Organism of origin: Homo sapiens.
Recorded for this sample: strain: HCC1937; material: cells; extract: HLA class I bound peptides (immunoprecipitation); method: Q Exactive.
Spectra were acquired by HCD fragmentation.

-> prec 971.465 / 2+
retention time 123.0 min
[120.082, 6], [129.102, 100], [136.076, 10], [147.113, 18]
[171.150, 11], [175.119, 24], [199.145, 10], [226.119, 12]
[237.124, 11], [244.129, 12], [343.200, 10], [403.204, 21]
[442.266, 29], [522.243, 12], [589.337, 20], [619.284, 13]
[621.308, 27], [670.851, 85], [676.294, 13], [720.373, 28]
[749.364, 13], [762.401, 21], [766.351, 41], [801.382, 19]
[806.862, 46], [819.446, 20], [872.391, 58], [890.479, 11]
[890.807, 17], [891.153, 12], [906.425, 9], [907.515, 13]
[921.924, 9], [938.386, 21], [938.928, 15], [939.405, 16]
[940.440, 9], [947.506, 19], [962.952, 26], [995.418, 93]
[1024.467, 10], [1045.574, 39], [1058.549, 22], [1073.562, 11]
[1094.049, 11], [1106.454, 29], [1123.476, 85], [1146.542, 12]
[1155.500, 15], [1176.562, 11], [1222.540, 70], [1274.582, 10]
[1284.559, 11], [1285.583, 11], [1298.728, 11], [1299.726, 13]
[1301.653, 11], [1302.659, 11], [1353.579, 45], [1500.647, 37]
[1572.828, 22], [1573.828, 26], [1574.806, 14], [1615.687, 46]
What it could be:
  VVKDFMVQGGDFSEGNGR [confident, 99%]
Modified residues: none | Chemical formula: C83H128N24O28S | Backbone bonds with an ion: 13 of 17 | Protein's organism: Homo sapiens
Annotated peaks:
[120.082, 6] [imm F], [129.102, 100] [?], [136.076, 10] [?], [147.113, 18] [?]
[171.150, 11] [a2], [175.119, 24] [y1], [199.145, 10] [b2], [226.119, 12] [?]
[237.124, 11] [?], [244.129, 12] [int(KD)], [343.200, 10] [int(VKD)], [403.204, 21] [y4]
[442.266, 29] [b4], [522.243, 12] [?], [589.337, 20] [b5], [619.284, 13] [y6]
[621.308, 27] [?], [670.851, 85] [?], [676.294, 13] [?], [720.373, 28] [b6]
[749.364, 13] [?], [762.401, 21] [?], [766.351, 41] [y7], [801.382, 19] [?]
[806.862, 46] [?], [819.446, 20] [b7], [872.391, 58] [y16^2], [890.479, 11] [?]
[890.807, 17] [?], [891.153, 12] [?], [906.425, 9] [?], [907.515, 13] [?]
[921.924, 9] [y17^2], [938.386, 21] [y9], [938.928, 15] [?], [939.405, 16] [?]
[940.440, 9] [?], [947.506, 19] [b8], [962.952, 26] [precursor-17^2], [995.418, 93] [y10]
[1024.467, 10] [?], [1045.574, 39] [?], [1058.549, 22] [?], [1073.562, 11] [?]
[1094.049, 11] [?], [1106.454, 29] [y11-17], [1123.476, 85] [y11], [1146.542, 12] [?]
[1155.500, 15] [?], [1176.562, 11] [b11], [1222.540, 70] [y12], [1274.582, 10] [?]
[1284.559, 11] [?], [1285.583, 11] [?], [1298.728, 11] [?], [1299.726, 13] [?]
[1301.653, 11] [?], [1302.659, 11] [?], [1353.579, 45] [y13], [1500.647, 37] [y14]
[1572.828, 22] [?], [1573.828, 26] [?], [1574.806, 14] [?], [1615.687, 46] [y15]